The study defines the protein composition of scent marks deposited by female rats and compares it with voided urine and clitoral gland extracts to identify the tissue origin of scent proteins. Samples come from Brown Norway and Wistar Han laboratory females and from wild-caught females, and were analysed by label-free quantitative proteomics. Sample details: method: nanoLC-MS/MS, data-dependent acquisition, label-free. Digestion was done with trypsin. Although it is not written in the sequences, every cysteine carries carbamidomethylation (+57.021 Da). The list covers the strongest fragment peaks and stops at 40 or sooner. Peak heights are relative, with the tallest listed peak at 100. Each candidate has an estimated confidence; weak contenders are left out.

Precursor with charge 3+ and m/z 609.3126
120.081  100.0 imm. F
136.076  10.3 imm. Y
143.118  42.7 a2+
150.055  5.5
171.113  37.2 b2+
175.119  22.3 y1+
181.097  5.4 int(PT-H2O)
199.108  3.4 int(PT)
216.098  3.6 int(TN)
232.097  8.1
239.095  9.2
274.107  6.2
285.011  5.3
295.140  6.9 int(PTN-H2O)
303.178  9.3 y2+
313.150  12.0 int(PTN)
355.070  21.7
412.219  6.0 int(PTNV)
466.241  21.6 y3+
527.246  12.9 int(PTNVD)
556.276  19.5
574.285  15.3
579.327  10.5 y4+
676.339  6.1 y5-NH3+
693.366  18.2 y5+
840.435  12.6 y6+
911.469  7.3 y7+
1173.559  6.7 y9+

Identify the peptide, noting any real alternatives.
GLAPTNVDFAFNLYQR, 0.99

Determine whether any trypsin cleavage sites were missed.
None were missed.

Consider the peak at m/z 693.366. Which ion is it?
What appears at m/z 693.366 is y5+, namely the last 5 residues (NLYQR), charge 1+.